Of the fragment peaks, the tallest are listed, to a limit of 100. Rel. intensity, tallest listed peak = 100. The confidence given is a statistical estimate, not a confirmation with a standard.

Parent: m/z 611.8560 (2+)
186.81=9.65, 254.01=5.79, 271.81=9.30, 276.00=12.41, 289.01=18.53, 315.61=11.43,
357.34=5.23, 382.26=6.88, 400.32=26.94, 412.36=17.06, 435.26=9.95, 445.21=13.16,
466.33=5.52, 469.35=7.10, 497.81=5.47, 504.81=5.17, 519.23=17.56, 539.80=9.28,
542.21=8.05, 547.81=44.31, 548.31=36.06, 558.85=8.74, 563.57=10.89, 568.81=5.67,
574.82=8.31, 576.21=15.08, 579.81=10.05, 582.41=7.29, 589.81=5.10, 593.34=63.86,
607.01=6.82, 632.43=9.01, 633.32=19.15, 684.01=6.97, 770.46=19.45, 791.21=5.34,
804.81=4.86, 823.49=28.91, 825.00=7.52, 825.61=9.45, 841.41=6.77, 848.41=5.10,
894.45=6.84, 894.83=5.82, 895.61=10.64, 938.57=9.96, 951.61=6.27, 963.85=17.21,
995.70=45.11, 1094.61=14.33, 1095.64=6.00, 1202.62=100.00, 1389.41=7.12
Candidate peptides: {"KVTAPYKYPR": "99%"}
PTMs: none
Chemical formula: C58H91N15O14
Monoisotopic mass: 1221.6870 Da
Precursor mass error: +8.5 ppm
Intensity explained: 33%
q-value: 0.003
Species: Desulfonema magnum
Precursor neutral mass: 1221.697 Da
Marked peaks:
| m/z | ion |
|---|---|
| 435.26 | y3 +YPR |
| 563.57 | y4 +K |
| 823.49 | y6 +PY |
| 412.36 | y6++ |
| 894.45 | y7 +A |
| 995.70 | y8 +T |
| 1094.61 | y9 +V |
| 547.81 | y9++ |
| 400.32 | b4 |
| 951.61 | b8 |
| 382.26 | b4-H2O |
| 770.46 | b7-H2O |
| 469.35 | a5 |
| 632.43 | a6 |
| 1095.64 | y9 isotope |

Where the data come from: Sample organism: Desulfonema magnum str. Montpellier. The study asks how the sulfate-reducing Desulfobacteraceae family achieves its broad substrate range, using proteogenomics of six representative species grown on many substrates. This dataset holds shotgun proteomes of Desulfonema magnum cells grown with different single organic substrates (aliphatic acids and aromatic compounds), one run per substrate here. The sample: material: cells; medium: succinate; extract: whole-cell lysate, in-solution tryptic digest (shotgun). The digest was prepared with trypsin. Acquisition instrument: Bruker Daltonics amaZon series. Low-resolution MS/MS; allow 0.5 m/z on fragment masses.